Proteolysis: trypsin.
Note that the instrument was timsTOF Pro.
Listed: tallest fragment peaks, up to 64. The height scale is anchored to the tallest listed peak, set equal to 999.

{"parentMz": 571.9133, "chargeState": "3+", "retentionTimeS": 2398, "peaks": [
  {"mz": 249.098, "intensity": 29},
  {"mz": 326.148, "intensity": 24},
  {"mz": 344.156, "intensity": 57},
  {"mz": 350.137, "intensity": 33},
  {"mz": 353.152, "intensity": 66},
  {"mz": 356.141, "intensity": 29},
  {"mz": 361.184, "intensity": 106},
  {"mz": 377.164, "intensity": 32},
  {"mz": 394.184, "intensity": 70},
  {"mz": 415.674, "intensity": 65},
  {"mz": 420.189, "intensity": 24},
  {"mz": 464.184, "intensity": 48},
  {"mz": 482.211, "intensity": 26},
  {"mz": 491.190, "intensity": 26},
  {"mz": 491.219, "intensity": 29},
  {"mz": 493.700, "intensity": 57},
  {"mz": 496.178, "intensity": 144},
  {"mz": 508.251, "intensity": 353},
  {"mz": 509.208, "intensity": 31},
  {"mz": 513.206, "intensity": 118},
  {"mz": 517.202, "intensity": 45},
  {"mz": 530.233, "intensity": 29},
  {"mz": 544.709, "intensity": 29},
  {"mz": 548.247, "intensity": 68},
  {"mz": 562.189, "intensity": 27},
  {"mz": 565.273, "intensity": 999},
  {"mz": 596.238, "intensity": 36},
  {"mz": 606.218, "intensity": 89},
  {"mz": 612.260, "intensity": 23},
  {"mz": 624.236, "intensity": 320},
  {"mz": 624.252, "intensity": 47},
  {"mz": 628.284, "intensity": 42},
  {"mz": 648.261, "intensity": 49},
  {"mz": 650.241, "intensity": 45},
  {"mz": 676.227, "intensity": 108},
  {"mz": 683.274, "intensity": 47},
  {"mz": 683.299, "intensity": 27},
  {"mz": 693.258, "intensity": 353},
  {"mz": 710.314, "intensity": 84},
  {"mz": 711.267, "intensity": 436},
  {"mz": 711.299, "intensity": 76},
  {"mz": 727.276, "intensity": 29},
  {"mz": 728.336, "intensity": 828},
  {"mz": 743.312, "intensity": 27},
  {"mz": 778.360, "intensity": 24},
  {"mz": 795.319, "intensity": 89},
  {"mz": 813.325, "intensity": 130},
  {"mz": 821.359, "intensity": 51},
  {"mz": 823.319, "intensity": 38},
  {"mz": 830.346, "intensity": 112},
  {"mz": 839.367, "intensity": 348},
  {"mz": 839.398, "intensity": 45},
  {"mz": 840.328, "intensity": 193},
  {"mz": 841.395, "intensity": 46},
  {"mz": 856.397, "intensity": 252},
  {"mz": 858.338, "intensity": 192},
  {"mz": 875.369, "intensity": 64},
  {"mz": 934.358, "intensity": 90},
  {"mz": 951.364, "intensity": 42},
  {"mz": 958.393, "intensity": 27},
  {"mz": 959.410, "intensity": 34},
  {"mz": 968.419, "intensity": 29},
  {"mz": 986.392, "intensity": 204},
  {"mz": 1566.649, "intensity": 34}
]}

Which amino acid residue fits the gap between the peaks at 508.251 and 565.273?
The gap amounts to 57.022; the matching residue is glycine (G) at residue mass 57.021.

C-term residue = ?
Arginine, R.

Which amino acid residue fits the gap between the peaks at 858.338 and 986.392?
Gap 128.054: glutamine (Q), residue mass 128.059.

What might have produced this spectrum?
DDQHQSFQYGFGER (near certain, 99%)

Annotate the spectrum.
344.156  y3-NH3
356.141  b6²⁺
361.184  y3
394.184  internal QHQ
420.189  y7-NH3²⁺
491.219  y4-NH3
493.700  b8²⁺
496.178  b4
508.251  y4
509.208  internal DQHQ
548.247  y5-NH3
565.273  y5
596.238  a5
624.236  b5
683.274  a6
693.258  b6-H2O
711.267  b6
728.336  y6
830.346  a7
839.367  y7-NH3
840.328  b7-H2O
856.397  y7
858.338  b7
986.392  b8

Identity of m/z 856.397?
The signal at m/z 856.397 corresponds to y7, namely the last 7 residues (QYGFGER), charge 1+.

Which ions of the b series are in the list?
b4, b5, b6, b7 and b8.

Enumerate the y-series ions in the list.
y3, y4, y5, y6 and y7.

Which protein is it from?
Uncharacterized protein (A0A8C9XGN0, Sander lucioperca), residues 1599 to 1612; number of other genes with the same peptide: 6.